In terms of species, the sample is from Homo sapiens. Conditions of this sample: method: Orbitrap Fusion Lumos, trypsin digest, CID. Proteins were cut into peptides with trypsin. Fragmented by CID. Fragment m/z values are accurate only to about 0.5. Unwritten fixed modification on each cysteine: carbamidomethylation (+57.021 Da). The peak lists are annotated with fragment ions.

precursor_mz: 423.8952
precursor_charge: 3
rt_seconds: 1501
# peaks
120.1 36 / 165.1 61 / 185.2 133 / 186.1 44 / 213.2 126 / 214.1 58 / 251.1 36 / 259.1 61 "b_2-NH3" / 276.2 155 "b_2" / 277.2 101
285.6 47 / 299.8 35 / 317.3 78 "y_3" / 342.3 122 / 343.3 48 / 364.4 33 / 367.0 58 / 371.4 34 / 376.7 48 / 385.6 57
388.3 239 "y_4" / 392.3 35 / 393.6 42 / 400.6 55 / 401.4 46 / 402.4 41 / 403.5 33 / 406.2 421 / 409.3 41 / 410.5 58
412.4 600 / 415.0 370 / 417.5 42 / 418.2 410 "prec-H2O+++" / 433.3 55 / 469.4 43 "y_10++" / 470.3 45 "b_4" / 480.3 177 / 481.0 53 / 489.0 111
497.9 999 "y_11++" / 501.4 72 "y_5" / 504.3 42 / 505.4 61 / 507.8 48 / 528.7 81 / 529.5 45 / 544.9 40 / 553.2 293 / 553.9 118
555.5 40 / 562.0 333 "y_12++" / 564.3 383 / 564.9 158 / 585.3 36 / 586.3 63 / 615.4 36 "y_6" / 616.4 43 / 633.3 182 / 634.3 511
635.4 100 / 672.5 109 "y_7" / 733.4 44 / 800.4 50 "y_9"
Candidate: FQGHGAGNLAGLK
Chance of being right: 0.99
Other candidates: none in contention
PTMs: none
Elemental formula: C56H88N18O16
Monoisotopic mass: 1268.6626 Da
Precursor mass error: +0.9 ppm
Source protein: Amino acid transporter heavy chain SLC3A2 (SLC3A2, P08195)
Protein positions: 233-245
Organism: Homo sapiens